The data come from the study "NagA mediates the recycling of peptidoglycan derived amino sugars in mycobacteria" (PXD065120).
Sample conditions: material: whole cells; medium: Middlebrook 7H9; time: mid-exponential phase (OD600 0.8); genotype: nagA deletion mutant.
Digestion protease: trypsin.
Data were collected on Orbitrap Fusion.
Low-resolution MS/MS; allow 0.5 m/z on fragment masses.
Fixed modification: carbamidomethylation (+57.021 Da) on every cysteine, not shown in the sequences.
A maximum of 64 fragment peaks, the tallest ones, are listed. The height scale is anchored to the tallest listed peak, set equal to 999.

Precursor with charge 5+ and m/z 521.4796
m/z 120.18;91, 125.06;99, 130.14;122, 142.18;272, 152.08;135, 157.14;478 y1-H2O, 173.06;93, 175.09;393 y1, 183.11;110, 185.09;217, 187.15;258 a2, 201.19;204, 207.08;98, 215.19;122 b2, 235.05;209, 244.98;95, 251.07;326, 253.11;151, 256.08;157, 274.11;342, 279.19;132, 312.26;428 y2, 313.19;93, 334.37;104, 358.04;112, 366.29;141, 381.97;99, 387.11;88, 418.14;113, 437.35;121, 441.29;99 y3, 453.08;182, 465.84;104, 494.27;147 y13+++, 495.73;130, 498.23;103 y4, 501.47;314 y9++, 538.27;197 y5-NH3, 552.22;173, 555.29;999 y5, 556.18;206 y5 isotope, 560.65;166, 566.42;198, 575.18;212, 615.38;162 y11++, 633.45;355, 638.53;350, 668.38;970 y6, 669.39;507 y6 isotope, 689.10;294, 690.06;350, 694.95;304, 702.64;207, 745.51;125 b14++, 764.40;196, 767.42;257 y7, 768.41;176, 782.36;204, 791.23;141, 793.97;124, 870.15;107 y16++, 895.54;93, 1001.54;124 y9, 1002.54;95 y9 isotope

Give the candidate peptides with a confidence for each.
LTTALHDLASTHIDLPHVIGGEHR
Conf.: 99%
Other candidates: none

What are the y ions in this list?
y1, y2, y3, y4, y5, y6, y7, y9, y11, y13 and y16.

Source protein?
L-glutamate gamma-semialdehyde dehydrogenase (rocA, I7GET1), residues 28 to 51.

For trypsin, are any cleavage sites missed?
The peptide contains none.